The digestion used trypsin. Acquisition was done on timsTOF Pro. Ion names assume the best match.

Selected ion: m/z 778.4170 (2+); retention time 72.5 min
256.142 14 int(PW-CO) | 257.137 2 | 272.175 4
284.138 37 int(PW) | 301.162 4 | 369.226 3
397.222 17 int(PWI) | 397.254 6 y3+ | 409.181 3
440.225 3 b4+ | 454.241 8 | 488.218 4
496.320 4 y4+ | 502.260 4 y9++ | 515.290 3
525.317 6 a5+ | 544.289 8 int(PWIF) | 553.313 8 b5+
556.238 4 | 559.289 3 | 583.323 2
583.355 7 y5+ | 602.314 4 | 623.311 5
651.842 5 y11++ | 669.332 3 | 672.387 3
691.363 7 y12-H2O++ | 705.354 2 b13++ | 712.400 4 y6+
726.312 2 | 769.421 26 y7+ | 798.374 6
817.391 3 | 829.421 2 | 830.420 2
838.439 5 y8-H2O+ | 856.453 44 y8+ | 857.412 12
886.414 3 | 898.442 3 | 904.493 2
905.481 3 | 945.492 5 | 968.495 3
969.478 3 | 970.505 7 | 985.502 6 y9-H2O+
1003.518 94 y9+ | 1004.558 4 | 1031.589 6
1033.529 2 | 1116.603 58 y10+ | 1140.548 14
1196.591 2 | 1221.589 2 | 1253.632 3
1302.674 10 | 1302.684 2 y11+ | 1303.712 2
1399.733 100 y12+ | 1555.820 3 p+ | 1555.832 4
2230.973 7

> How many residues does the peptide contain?
It contains 14 residues.

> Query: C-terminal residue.
Lysine [K].

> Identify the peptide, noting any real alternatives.
GVPWIFSGESVHLK
Est. probability: 99%
Competing matches: none

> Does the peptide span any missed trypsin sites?
Zero missed sites.

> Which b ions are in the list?
b4, b5 and b13.